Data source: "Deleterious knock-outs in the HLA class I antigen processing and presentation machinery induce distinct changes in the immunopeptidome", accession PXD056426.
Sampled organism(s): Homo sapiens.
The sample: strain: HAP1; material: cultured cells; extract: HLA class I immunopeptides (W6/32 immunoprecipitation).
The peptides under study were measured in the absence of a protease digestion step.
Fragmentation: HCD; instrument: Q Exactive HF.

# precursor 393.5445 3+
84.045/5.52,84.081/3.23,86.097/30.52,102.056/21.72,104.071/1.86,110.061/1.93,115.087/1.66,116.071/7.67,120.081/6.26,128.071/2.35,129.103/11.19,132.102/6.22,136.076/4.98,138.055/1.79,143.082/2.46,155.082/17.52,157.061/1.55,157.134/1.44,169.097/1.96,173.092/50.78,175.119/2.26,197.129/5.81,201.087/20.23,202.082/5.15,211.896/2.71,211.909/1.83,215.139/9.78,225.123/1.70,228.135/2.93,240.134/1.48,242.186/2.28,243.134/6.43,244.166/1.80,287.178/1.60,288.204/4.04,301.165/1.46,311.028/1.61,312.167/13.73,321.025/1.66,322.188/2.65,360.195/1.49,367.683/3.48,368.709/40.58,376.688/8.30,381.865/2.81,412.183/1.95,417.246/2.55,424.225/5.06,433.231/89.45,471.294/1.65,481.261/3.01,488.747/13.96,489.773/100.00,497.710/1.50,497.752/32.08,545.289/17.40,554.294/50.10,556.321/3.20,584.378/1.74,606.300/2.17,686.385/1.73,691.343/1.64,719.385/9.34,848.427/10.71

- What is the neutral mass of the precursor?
  Neutral mass = 3 × (m/z − 1.00728) = 1177.612 Da.

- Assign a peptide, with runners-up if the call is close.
  AEIEYRERL
Assignment confidence: 0.99

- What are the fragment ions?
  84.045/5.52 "imm(E-H2O)",84.081/3.23 "?",86.097/30.52 "imm(L/I)",102.056/21.72 "imm(E)",104.071/1.86 "?",110.061/1.93 "?",115.087/1.66 "?",116.071/7.67 "?",120.081/6.26 "?",128.071/2.35 "?",129.103/11.19 "?",132.102/6.22 "y1",136.076/4.98 "imm(Y)",138.055/1.79 "?",143.082/2.46 "?",155.082/17.52 "?",157.061/1.55 "?",157.134/1.44 "?",169.097/1.96 "?",173.092/50.78 "a2",175.119/2.26 "?",197.129/5.81 "?",201.087/20.23 "b2",202.082/5.15 "?",211.896/2.71 "?",211.909/1.83 "?",215.139/9.78 "int(EI-CO)",225.123/1.70 "int(EI-H2O)",228.135/2.93 "?",240.134/1.48 "?",242.186/2.28 "?",243.134/6.43 "int(EI)",244.166/1.80 "?",287.178/1.60 "y4++",288.204/4.04 "y2",301.165/1.46 "?",311.028/1.61 "?",312.167/13.73 "?",321.025/1.66 "?",322.188/2.65 "?",360.195/1.49 "y5-NH3++",367.683/3.48 "?",368.709/40.58 "y5++",376.688/8.30 "?",381.865/2.81 "?",412.183/1.95 "?",417.246/2.55 "y3",424.225/5.06 "y6-H2O++",433.231/89.45 "y6++",471.294/1.65 "?",481.261/3.01 "y7-NH3++",488.747/13.96 "?",489.773/100.00 "y7++",497.710/1.50 "?",497.752/32.08 "?",545.289/17.40 "y8-H2O++",554.294/50.10 "y8++",556.321/3.20 "y4-NH3",584.378/1.74 "?",606.300/2.17 "?",686.385/1.73 "?",691.343/1.64 "?",719.385/9.34 "y5-NH3",848.427/10.71 "y6-NH3"

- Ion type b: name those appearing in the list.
  b2.

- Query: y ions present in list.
  y1, y2, y3, y4, y5, y6, y7 and y8.

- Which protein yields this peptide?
  Proton-coupled zinc antiporter SLC30A9, mitochondrial (SLC30A9, Q6PML9), residues 197 to 205.